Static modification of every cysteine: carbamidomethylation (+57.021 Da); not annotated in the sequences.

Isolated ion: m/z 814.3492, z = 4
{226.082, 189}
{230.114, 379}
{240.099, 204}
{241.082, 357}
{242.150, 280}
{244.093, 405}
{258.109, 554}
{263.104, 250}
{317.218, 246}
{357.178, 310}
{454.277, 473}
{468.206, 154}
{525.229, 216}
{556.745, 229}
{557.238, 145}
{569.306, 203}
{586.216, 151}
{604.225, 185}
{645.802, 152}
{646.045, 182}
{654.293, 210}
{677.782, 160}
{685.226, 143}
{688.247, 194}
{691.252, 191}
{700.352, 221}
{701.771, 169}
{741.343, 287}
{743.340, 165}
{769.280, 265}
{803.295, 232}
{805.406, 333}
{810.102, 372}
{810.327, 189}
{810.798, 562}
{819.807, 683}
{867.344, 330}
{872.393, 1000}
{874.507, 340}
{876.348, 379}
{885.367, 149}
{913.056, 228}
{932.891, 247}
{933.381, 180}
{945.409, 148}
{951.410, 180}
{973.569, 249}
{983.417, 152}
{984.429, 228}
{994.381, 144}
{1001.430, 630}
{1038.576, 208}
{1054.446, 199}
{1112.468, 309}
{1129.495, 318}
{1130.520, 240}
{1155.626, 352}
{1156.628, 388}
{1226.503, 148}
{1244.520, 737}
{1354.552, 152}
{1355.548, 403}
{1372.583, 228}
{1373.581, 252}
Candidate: QEFDTM[Oxidation]EDHAGDYTLLQDQEGDMDHGLK
ID confidence: 90%
Precursor mass error: +6.9 ppm; Share of listed intensity explained: 59%; Backbone bonds with an ion: 11 of 27; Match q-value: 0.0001; Source protein: Microtubule-associated protein tau (Mapt, P10637); Position in protein: 6-33; Taxon: Mus musculus; Precursor neutral mass: 3253.368 Da
Fragment annotation: y3 317.218 | y4 454.277 | y5 569.306 | y6 700.352 | y8 872.393 | y9 1001.430 | y10 1129.495 | y11 1244.520 | y12 1372.583 | y13²⁺ 743.340 | b2 258.109 | y9-H2O 983.417 | y10-NH3 1112.468 | y10-NH3²⁺ 556.745 | y11-H2O 1226.503 | y12-NH3 1355.548 | y12-H2O²⁺ 677.782 | b2-H2O 240.099 | b2-NH3 241.082 | b5-NH3 604.225 | b12-NH3²⁺ 688.247 | b13-H2O²⁺ 769.280 | b14-H2O²⁺ 819.807 | b15-H2O²⁺ 876.348 | b16-H2O²⁺ 932.891 | b16-NH3²⁺ 933.381 | a2 230.114 | LQ internal 242.150 | QD internal 244.093 | FD internal 263.104 | LQD internal 357.178 | y12+i 1373.581

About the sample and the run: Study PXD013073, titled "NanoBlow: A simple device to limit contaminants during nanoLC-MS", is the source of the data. Taxonomy: Mus musculus. Sample details: material: brain tryptic digest; dose: 100 ng peptide injected. The digesting enzyme was trypsin. Acquired on Q Exactive with HCD.